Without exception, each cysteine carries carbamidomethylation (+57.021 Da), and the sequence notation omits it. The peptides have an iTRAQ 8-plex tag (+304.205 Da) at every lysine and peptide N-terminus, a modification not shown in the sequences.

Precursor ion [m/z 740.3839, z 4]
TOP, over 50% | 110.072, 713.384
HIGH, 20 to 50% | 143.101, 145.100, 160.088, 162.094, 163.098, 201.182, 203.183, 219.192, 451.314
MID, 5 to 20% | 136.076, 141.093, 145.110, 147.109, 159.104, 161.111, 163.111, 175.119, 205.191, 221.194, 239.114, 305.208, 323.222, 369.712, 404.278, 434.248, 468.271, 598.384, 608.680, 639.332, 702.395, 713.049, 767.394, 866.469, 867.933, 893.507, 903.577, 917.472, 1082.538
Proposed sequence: YGNQVSEHTLGTVHTHSAHFK (90%)
Formula: C117[13C]14H200N38[15N]2O38
Cleavages seen: 8 of 20
Protein match: Amine oxidase [copper-containing] 3 (AOC3, Q16853)
Location: 507-527
Protein's organism: Homo sapiens
Observed mass: 2957.506 Da
Residues whose order the peaks leave open: G2-N3, S6-E7, H8-H16, S17-H19
Fragment assignments:
immonium H 110.072
immonium Y 136.076
cleaved tag 305.208
y1 451.314
b1 468.271
y2 598.384
b3 639.332
b4 767.394
b5 866.469
y5 893.507
b7 1082.538

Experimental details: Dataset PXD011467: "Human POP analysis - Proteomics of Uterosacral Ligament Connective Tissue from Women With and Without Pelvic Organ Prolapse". The sample originates from Homo sapiens. Tissue ground in liquid nitrogen, extracted in SDS/DTT/Tris buffer at 95 °C with sonication, tryptic digestion, iTRAQ labelling, LC-MS/MS on a Q Exactive. Sample conditions: material: uterosacral ligament connective tissue. Proteins were proteolysed with trypsin. Source instrument: Q Exactive.